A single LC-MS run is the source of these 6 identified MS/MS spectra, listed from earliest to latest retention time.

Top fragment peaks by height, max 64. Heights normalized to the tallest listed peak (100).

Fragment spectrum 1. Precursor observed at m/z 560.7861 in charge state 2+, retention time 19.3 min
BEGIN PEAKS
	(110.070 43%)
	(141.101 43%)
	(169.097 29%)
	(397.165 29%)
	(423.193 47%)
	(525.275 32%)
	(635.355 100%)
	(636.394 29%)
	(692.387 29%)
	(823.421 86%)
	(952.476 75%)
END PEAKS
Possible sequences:
1. APESTPTVYR	90%
Peak identities: 141.10 = a2, 169.10 = b2, 525.28 = y9 2+, 635.36 = y5, 823.42 = y7, 952.48 = y8

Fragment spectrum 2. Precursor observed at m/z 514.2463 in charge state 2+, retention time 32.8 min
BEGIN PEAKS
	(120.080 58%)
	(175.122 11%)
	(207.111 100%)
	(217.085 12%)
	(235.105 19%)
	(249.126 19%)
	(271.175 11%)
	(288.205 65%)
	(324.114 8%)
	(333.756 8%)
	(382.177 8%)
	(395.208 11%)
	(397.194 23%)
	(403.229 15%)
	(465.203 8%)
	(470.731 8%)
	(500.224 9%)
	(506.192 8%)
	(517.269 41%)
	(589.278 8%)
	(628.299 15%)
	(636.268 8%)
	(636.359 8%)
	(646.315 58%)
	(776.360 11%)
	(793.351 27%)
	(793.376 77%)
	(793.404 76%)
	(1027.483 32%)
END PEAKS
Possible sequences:
1. SFFENDLR	99%
Peak identities: 120.08 = immonium F, 175.12 = y1, 207.11 = a2, 235.11 = b2, 271.18 = y2-NH3, 288.21 = y2, 382.18 = b3, 397.19 = y6 2+, 403.23 = y3, 470.73 = y7 2+, 517.27 = y4, 628.30 = y5-H2O, 646.32 = y5, 776.36 = y6-NH3, 793.38 = y6, 1027.48 = p

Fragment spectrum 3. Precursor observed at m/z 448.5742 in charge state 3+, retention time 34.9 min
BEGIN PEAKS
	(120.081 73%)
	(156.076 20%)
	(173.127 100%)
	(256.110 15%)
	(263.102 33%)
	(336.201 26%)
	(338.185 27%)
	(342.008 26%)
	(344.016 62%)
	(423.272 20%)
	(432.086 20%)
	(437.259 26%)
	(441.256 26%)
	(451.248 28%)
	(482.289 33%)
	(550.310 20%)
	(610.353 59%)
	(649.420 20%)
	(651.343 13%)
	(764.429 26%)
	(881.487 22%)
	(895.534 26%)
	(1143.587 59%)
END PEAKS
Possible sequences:
1. SLFDGTLQGIHR	90%
Peak identities: 120.08 = immonium F, 173.13 = a2, 441.26 = y8 2+, 482.29 = y4, 610.35 = y5, 881.49 = y8, 1143.59 = y10

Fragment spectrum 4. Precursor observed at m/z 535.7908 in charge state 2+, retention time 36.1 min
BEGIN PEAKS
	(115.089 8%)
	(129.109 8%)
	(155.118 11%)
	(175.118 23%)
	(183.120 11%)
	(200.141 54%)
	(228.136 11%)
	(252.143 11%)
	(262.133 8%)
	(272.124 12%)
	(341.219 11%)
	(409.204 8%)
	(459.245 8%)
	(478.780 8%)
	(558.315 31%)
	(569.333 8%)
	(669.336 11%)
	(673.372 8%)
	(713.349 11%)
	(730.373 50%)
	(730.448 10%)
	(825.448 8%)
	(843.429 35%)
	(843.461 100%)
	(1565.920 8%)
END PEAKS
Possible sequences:
1. NILGDVFHR	99%
Peak identities: 175.12 = y1, 200.14 = a2, 228.14 = b2, 272.12 = int GDV, 341.22 = b3, 459.25 = y3, 558.32 = y4, 713.35 = y6-NH3, 730.37 = y6, 825.45 = y7-H2O, 843.46 = y7

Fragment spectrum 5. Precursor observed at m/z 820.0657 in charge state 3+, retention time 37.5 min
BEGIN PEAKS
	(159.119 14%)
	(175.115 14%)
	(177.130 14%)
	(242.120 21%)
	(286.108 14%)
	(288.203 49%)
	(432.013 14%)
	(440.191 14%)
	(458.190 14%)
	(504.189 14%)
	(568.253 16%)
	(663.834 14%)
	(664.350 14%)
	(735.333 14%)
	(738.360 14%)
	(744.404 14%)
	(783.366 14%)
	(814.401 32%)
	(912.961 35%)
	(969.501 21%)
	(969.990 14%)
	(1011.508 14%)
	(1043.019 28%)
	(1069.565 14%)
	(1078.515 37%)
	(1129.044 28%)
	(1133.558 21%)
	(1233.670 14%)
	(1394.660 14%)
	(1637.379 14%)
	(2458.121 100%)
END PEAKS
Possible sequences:
1. NSTAM[Oxidation]LTTFNEVNM[Oxidation]KPIMDLR	90%
Peak identities: 286.11 = b3-NH3, 288.20 = y2, 735.33 = b7, 738.36 = y12 2+, 744.40 = y6, 814.40 = p-NH3 3+, 912.96 = y15 2+, 969.50 = y16 2+, 1043.02 = y17 2+, 1078.52 = y18 2+, 1129.04 = y19 2+

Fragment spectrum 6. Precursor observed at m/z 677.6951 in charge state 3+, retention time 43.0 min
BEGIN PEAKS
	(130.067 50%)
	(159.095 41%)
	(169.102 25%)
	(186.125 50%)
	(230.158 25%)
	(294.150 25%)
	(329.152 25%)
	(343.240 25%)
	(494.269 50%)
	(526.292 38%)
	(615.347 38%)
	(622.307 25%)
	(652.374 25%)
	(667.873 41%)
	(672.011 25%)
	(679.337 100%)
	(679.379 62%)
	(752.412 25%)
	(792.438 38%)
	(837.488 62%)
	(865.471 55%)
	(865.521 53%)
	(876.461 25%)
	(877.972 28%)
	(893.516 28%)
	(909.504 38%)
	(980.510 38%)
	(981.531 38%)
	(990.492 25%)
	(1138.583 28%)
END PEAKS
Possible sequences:
1. NVGDRPLLWSTLGQSLM[Oxidation]K	90%
Peak identities: 159.10 = immonium W, 186.13 = a2, 294.15 = y2, 494.27 = y4, 526.29 = b9 2+, 615.35 = y6-CH4SO, 622.31 = b6-NH3, 667.87 = b12-H2O 2+, 672.01 = p-NH3 3+, 679.34 = y6, 752.41 = b7, 792.44 = y7, 876.46 = y8-NH3, 909.50 = y16 2+, 980.51 = y9, 1138.58 = b10

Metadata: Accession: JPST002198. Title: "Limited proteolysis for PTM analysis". The protein sample was treated with trypsin for digestion. Spectra were acquired on TripleTOF 5600.